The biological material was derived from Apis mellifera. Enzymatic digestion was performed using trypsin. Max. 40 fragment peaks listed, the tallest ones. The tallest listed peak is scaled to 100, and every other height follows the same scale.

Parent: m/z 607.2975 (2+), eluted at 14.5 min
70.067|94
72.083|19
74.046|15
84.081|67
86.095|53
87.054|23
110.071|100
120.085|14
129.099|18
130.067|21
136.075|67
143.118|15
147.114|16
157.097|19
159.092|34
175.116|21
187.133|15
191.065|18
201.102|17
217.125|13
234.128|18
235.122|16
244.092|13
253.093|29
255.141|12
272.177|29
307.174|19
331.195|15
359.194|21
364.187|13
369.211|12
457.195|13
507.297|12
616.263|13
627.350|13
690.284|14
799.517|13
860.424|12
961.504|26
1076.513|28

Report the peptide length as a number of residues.
Length: 10 residues.

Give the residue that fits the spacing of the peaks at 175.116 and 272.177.
Taking the difference yields 97.061, in agreement with proline (P), residue mass 97.053.

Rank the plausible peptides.
HDDILNFSPR
Posterior probability: 99%

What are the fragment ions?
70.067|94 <immonium P>
72.083|19 <unassigned>
74.046|15 <unassigned>
84.081|67 <unassigned>
86.095|53 <immonium L/I>
87.054|23 <immonium N>
110.071|100 <immonium H>
120.085|14 <unassigned>
129.099|18 <unassigned>
130.067|21 <unassigned>
136.075|67 <unassigned>
143.118|15 <unassigned>
147.114|16 <unassigned>
157.097|19 <unassigned>
159.092|34 <unassigned>
175.116|21 <y1>
187.133|15 <unassigned>
191.065|18 <unassigned>
201.102|17 <unassigned>
217.125|13 <unassigned>
234.128|18 <unassigned>
235.122|16 <unassigned>
244.092|13 <unassigned>
253.093|29 <b2>
255.141|12 <y2-NH3>
272.177|29 <y2>
307.174|19 <unassigned>
331.195|15 <unassigned>
359.194|21 <y3>
364.187|13 <unassigned>
369.211|12 <unassigned>
457.195|13 <unassigned>
507.297|12 <unassigned>
616.263|13 <unassigned>
627.350|13 <unassigned>
690.284|14 <unassigned>
799.517|13 <unassigned>
860.424|12 <unassigned>
961.504|26 <y8>
1076.513|28 <y9>

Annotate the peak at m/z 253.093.
The peak at m/z 253.093 belongs to b2, i.e. the first 2 residues (HD), charge 1+.

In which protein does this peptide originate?
Uncharacterized protein LOC107965231 (LOC107965231, A0A7M7IHL3), residues 66 to 75.

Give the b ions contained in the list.
b2.